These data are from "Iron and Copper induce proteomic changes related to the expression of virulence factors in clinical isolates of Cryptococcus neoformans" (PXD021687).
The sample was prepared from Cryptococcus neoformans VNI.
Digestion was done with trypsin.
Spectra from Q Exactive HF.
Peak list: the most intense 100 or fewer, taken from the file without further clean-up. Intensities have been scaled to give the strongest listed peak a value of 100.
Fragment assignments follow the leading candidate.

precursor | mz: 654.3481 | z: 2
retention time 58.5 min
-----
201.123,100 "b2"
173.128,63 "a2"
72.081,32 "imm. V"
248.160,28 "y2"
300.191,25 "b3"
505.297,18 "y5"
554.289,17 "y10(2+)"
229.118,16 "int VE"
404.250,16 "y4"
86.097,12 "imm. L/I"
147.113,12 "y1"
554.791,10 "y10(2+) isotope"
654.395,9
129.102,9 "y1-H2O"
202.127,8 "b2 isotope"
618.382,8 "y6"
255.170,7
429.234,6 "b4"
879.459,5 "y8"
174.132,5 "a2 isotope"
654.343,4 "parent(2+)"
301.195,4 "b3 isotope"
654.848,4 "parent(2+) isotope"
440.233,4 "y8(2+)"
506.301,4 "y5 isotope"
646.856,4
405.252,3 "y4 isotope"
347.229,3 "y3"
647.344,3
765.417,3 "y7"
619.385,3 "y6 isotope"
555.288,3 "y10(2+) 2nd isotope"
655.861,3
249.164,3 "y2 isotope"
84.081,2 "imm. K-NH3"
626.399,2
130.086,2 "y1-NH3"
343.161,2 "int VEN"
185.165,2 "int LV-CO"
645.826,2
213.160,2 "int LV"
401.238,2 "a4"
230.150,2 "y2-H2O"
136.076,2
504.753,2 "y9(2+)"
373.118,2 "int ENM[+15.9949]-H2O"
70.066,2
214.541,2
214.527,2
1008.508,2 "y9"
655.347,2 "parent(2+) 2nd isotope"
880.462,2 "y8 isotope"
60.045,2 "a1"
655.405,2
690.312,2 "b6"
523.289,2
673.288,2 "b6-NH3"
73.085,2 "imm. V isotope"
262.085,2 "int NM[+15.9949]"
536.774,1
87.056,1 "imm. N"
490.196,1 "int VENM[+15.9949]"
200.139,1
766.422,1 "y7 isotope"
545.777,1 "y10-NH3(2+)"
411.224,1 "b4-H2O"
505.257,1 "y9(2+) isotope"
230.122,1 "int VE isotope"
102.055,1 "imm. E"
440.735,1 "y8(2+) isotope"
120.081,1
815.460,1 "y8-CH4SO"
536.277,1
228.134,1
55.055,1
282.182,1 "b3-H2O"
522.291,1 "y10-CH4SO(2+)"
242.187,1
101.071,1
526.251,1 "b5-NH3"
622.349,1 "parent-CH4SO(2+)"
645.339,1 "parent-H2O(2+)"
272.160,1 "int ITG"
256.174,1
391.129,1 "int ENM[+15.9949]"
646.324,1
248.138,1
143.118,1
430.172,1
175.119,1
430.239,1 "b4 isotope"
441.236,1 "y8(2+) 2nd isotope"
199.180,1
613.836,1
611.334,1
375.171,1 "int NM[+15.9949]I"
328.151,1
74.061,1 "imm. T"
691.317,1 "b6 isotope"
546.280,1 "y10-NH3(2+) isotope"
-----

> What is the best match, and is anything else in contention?
SLVENM[+15.9949]ITGVTK
Match probability: 0.99

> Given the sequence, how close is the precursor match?
The m/z calculates to 654.3474, so the error is +1.1 ppm.

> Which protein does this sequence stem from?
Large subunit ribosomal protein L9e (CNAG_00034, J9VDR3), residues 76 to 87.

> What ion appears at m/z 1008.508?
The ion y9 gives the peak at m/z 1008.508; it corresponds to the last 9 residues (ENMITGVTK), charge 1+.

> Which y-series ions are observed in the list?
y1, y2, y3, y4, y5, y6, y7, y8, y9 and y10.